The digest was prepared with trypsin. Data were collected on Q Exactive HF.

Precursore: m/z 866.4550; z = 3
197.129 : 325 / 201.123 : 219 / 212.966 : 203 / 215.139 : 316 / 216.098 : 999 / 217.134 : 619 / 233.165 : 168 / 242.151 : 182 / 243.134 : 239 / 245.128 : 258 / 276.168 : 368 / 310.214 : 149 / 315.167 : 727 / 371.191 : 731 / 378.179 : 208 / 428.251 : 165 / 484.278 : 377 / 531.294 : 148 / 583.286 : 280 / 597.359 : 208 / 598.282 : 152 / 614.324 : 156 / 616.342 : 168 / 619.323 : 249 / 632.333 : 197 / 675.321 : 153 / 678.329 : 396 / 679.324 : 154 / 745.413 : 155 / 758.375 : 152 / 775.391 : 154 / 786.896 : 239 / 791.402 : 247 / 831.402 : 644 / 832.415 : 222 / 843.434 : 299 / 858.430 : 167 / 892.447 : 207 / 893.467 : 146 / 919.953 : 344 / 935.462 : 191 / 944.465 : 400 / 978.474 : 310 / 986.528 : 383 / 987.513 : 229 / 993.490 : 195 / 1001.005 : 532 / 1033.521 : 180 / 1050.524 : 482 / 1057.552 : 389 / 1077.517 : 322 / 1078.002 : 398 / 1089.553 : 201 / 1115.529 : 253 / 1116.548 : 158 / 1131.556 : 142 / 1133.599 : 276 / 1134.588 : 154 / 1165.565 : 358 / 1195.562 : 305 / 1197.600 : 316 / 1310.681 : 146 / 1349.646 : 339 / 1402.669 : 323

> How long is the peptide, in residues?
It contains 24 residues.

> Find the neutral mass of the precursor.
First m/z − 1.00728, then × 3: 2596.343 Da.

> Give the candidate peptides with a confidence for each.
LEQLILSDIGISSIHFPDAGIGC[+71.0371]K, probability 90%

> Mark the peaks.
215.14	a2+
242.15	int(AGI)
243.13	b2+
371.19	b3+
378.18	y3+
484.28	b4+
597.36	b5+
619.32	y6+
758.38	y14++
786.90	y15++
831.40	y8+
843.43	y16++
892.45	y17-NH3++
935.46	y18-H2O++
944.47	y18++
978.47	y9+
1001.01	y19++
1057.55	y20++
1115.53	y10+
1402.67	y13+

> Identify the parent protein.
Tubulin-specific chaperone E (TBCE, Q32KS0), residues 280 to 303.

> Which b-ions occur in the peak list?
b2, b3, b4 and b5.

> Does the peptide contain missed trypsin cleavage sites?
Missed sites: 0.